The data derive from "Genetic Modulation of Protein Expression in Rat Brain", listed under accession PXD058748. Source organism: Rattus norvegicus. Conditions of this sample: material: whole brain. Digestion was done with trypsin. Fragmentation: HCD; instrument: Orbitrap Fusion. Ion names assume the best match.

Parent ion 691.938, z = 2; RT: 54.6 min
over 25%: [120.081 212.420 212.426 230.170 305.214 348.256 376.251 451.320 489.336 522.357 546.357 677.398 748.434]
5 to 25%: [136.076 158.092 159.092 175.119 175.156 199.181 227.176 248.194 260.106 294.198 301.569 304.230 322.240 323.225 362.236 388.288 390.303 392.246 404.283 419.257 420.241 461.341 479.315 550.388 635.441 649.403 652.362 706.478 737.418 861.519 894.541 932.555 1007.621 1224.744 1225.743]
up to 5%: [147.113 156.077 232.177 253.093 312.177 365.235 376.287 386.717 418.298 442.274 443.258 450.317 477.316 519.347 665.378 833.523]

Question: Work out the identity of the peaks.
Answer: 451.320 (y1), 522.357 (y2), 635.441 (y3), 706.478 (y4), 894.541 (y6), 1007.621 (y7), 376.251 (b1), 489.336 (b2), 546.357 (b3), 677.398 (b4), 748.434 (b5), 861.519 (b6), 932.555 (b7), 348.256 (a1), 461.341 (a2), 649.403 (a4), 833.523 (a6), 260.106 (internal GMA), 305.214 (tag ion)

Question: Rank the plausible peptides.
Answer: (tmtpro)-AIGMALAK(tmtpro) (0.99)

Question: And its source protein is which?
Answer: Methylglutaconyl-CoA hydratase, mitochondrial (Auh, F1LU71), residues 203 to 210.

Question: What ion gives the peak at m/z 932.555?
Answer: m/z 932.555 is identified as b7, representing the first 7 residues (AIGMALA), charge 1+.

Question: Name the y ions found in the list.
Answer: y1, y2, y3, y4, y6 and y7.

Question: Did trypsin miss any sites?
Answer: None were missed.